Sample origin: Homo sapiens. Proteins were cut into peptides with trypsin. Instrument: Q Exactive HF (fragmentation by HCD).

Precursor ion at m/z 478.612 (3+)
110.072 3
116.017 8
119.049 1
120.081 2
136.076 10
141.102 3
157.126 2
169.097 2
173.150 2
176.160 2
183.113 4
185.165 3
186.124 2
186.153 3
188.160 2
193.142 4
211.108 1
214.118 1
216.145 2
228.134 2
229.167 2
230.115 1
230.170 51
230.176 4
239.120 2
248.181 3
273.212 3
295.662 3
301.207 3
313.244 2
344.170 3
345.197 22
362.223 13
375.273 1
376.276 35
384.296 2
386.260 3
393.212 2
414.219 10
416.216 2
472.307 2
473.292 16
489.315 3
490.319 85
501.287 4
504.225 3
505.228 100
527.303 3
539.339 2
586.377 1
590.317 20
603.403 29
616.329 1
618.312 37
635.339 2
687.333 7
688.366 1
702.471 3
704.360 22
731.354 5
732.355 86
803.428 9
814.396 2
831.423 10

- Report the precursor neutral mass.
  Multiplying (m/z − 1.00728) by 3 gives a neutral mass of 1432.814 Da.

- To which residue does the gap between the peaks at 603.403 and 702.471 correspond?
  Here the gap is 99.068, a match for valine (V) with its residue mass of 99.068.

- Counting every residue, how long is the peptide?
  Peptide length = 8 residues.

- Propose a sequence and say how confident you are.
  [TMT6plex]-DC[Carbamidomethyl]LNVLNK[TMT6plex] (confidence 0.99)

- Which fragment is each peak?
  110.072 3 n/a
116.017 8 n/a
119.049 1 n/a
120.081 2 n/a
136.076 10 n/a
141.102 3 n/a
157.126 2 n/a
169.097 2 n/a
173.150 2 n/a
176.160 2 n/a
183.113 4 n/a
185.165 3 n/a
186.124 2 int(NV-CO)
186.153 3 n/a
188.160 2 n/a
193.142 4 n/a
211.108 1 n/a
214.118 1 int(NV)
216.145 2 n/a
228.134 2 int(LN)
229.167 2 n/a
230.115 1 n/a
230.170 51 whole tag
230.176 4 n/a
239.120 2 n/a
248.181 3 n/a
273.212 3 n/a
295.662 3 n/a
301.207 3 n/a
313.244 2 n/a
344.170 3 n/a
345.197 22 b1
362.223 13 n/a
375.273 1 n/a
376.276 35 y1
384.296 2 n/a
386.260 3 n/a
393.212 2 n/a
414.219 10 n/a
416.216 2 n/a
472.307 2 y2-H2O
473.292 16 y2-NH3
489.315 3 n/a
490.319 85 y2
501.287 4 n/a
504.225 3 n/a
505.228 100 b2
527.303 3 n/a
539.339 2 n/a
586.377 1 y3-NH3
590.317 20 a3
603.403 29 y3
616.329 1 n/a
618.312 37 b3
635.339 2 n/a
687.333 7 n/a
688.366 1 n/a
702.471 3 y4
704.360 22 a4
731.354 5 n/a
732.355 86 b4
803.428 9 a5
814.396 2 b5-NH3
831.423 10 b5

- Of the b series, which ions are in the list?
  b1, b2, b3, b4 and b5.

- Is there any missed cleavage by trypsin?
  No, none.

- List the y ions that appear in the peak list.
  y1, y2, y3 and y4.

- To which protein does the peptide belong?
  Prefoldin subunit 5 (PFDN5, Q99471), residues 48 to 55.